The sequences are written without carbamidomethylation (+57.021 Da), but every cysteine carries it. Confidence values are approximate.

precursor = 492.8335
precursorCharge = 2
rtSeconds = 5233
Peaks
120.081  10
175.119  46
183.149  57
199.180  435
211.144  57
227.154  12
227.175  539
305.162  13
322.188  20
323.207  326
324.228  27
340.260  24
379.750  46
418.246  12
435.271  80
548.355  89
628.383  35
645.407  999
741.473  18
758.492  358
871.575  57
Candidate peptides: {"LLLPLIFR": 0.99}
Mass error: -0.7 ppm; Cleavages seen: 7 of 7; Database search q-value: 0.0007; Residues the ladder does not order: none
Fragment matches:
ion	m/z
imm. F	120.081
y1	175.119
internal-LP-CO	183.149
a2	199.180
internal-LP	211.144
b2	227.175
y2-NH3	305.162
y2	322.188
y5²⁺	323.207
internal-LLP	324.228
b3	340.260
y6²⁺	379.750
y3-NH3	418.246
y3	435.271
y4	548.355
y5-NH3	628.383
y5	645.407
y6	758.492
y7	871.575

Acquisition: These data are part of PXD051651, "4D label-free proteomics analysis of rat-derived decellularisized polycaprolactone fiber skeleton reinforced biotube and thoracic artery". The sample derives from Rattus norvegicus. The study profiles the proteins in two decellularized rat-derived scaffolds to judge their capacity to induce vascular regeneration as vascular grafts. It compares a decellularized polycaprolactone fiber skeleton reinforced biotube with decellularized thoracic artery using label-free proteomics. Sample details: material: decellularized polycaprolactone fiber reinforced biotube. Peptides were produced with trypsin as the protease. Precursors were fragmented using HCD; instrument: Orbitrap Fusion.